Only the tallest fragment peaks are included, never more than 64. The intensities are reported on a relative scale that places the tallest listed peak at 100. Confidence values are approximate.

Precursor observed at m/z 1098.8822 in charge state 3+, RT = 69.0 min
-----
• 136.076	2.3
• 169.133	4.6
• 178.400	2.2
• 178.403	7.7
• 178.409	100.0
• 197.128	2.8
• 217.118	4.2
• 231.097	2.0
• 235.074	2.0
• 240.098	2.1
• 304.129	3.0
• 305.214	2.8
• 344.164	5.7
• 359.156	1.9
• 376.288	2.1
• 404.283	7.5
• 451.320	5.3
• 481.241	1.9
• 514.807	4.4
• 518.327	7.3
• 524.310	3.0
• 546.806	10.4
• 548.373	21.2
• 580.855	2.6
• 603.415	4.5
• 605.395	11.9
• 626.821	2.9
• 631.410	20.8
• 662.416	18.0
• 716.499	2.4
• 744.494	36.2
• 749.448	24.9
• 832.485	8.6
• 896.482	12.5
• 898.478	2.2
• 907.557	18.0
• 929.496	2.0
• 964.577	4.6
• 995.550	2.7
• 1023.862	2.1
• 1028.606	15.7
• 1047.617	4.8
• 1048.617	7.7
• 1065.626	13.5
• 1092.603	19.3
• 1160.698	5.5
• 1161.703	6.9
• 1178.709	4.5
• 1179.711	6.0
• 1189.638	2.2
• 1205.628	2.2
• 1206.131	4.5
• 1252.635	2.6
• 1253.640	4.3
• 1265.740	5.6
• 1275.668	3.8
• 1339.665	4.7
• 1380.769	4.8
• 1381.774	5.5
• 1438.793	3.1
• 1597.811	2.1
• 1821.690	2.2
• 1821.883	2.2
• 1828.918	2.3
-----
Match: (+304.21)-VNLIYGTISDGC(+57.02)TEQSC(+57.02)PVM(+15.99)SGGPK(+304.21)
ID confidence: 99%
Not ruled out: none found
Calculated mass: 3293.6227 Da
Mass error: +0.6 ppm
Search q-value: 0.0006
From protein: MOB kinase activator 3A (MOB3A, Q96BX8)
Neutral mass: 3293.625 Da
Stretches of unproven order: G11-C12, T13-Q15
Fragment matches:
-----
• 136.076	2.3 = imm. Y
• 169.133	4.6 = PV-CO internal
• 178.400	2.2 = ?
• 178.403	7.7 = ?
• 178.409	100.0 = ?
• 197.128	2.8 = PV internal
• 217.118	4.2 = ?
• 231.097	2.0 = TE internal
• 235.074	2.0 = M(+15.99)S internal
• 240.098	2.1 = ?
• 304.129	3.0 = ?
• 305.214	2.8 = tag ion
• 344.164	5.7 = PVM(+15.99) internal
• 359.156	1.9 = TEQ internal
• 376.288	2.1 = a1
• 404.283	7.5 = b1
• 451.320	5.3 = y1
• 481.241	1.9 = ?
• 514.807	4.4 = y8-CH4SO(2+)
• 518.327	7.3 = b2
• 524.310	3.0 = ?
• 546.806	10.4 = y8(2+)
• 548.373	21.2 = y2
• 580.855	2.6 = ?
• 603.415	4.5 = a3
• 605.395	11.9 = y3
• 626.821	2.9 = y9(2+)
• 631.410	20.8 = b3
• 662.416	18.0 = y4
• 716.499	2.4 = a4
• 744.494	36.2 = b4
• 749.448	24.9 = y5
• 832.485	8.6 = y6-CH4SO
• 896.482	12.5 = y6
• 898.478	2.2 = ?
• 907.557	18.0 = b5
• 929.496	2.0 = ?
• 964.577	4.6 = b6
• 995.550	2.7 = y7
• 1023.862	2.1 = ?
• 1028.606	15.7 = y8-CH4SO
• 1047.617	4.8 = b7-H2O
• 1048.617	7.7 = ?
• 1065.626	13.5 = b7
• 1092.603	19.3 = y8
• 1160.698	5.5 = b8-H2O
• 1161.703	6.9 = b8-H2O isotope
• 1178.709	4.5 = b8
• 1179.711	6.0 = b8 isotope
• 1189.638	2.2 = ?
• 1205.628	2.2 = ?
• 1206.131	4.5 = ?
• 1252.635	2.6 = y9
• 1253.640	4.3 = ?
• 1265.740	5.6 = b9
• 1275.668	3.8 = y10-CH4SO
• 1339.665	4.7 = y10
• 1380.769	4.8 = b10
• 1381.774	5.5 = b10 isotope
• 1438.793	3.1 = ?
• 1597.811	2.1 = b12
• 1821.690	2.2 = ?
• 1821.883	2.2 = ?
• 1828.918	2.3 = ?
-----

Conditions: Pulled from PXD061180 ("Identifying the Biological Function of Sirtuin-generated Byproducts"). Organism(s): Homo sapiens. Conditions of this sample: strain: HCT116; material: cell lysate; extract: soluble fraction after 48-58 °C heat gradient; multiplexed treatments: water control, O-acetyl-ADP-ribose, ADP-ribose, nicotinamide, NAD, AMP (1 mM each). The peptides come from proteins digested with trypsin. Which instrument and fragmentation? Orbitrap Fusion Lumos and HCD.